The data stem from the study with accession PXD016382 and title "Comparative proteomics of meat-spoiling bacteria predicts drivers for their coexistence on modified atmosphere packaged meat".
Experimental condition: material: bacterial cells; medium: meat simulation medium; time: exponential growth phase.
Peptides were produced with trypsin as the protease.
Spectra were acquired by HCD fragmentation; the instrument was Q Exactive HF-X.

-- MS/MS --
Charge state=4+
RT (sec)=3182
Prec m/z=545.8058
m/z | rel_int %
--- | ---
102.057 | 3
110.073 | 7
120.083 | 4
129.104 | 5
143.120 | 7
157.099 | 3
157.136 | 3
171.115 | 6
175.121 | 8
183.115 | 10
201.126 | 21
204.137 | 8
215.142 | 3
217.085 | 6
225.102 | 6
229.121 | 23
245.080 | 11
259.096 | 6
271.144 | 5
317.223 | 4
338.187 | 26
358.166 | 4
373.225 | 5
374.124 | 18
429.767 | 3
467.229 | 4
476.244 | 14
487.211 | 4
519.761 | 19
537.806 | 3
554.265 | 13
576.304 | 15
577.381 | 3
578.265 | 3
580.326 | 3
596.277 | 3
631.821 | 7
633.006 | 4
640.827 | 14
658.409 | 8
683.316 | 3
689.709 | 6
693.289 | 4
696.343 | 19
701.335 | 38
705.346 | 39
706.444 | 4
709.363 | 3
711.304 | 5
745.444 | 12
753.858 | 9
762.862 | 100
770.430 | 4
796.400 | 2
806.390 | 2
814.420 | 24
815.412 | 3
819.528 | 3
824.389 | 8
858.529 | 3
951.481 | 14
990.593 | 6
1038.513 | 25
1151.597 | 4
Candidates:
- LGIEDIHQSISELSGGQLKR (prob. 90%)
Molecular formula: C93H158N28O32 | Calculated mass: 2179.1597 Da | Intensity explained: 12% | Backbone bonds with an ion: 9 of 19 | Protein's organism: Brochothrix thermosphacta | Measured neutral mass: 2179.194 Da | Stretches of unproven order: E4-I6, H7-I10, S11-E12, G15-K19
Marked peaks: 102.057 [immonium E]; 110.073 [immonium H]; 143.120 [a2]; 171.115 [b2]; 175.121 [y1]; 373.225 [y7^2]; 429.767 [y8^2]; 537.806 [y10^2]; 633.006 [y17^3]; 658.409 [y6]; 689.709 [y19^3]; 745.444 [y7]; 770.430 [y14^2]; 858.529 [y8]
Likely co-fragmented peptide: IDEEISHIFSEYR/3 at m/z 546.61, with 229.121 [b2]; 338.187 [y2]; 358.166 [b3]; 467.229 [y3]; 487.211 [b4]; 554.265 [y4]; 701.335 [y5]; 814.420 [y6]; 824.389 [b7]; 951.481 [y7]; 1038.513 [y8]; 1151.597 [y9]